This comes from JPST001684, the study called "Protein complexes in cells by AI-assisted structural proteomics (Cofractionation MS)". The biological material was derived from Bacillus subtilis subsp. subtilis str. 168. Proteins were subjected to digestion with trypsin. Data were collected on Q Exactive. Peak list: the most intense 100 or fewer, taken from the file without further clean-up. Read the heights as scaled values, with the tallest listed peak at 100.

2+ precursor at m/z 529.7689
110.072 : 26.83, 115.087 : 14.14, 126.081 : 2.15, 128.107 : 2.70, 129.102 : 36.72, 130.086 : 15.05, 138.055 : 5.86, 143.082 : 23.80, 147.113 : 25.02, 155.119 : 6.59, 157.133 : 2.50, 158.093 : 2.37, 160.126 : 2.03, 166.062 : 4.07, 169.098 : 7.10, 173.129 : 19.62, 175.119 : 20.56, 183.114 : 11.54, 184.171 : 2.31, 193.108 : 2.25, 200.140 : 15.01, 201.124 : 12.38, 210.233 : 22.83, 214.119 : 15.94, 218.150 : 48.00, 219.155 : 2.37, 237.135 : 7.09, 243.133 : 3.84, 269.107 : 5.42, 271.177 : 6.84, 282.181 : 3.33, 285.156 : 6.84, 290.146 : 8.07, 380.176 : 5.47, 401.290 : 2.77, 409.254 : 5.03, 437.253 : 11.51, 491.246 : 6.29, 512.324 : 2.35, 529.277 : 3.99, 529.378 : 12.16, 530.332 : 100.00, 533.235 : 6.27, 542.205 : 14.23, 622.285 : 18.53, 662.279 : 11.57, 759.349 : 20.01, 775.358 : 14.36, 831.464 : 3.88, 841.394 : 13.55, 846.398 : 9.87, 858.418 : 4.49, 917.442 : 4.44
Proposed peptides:
1) VTVHMSADAK | 99%
Elemental formula: C44H75N13O15S | Mass error: +0.6 ppm | Backbone bonds with an ion: 6 of 9 | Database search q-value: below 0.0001 | Precursor neutral mass: 1057.523 Da
Marked peaks: 110.072 immonium H | 129.102 y1-H2O | 130.086 y1-NH3 | 147.113 y1 | 173.129 a2 | 183.114 b2-H2O | 200.140 y2-H2O | 201.124 b2 | 218.150 y2 | 219.155 y2+i | 237.135 int VH | 269.107 int HM | 282.181 b3-H2O | 380.176 y7(2+) | 409.254 a4 | 437.253 b4 | 491.246 y5 | 622.285 y6 | 759.349 y7 | 841.394 b8 | 858.418 y8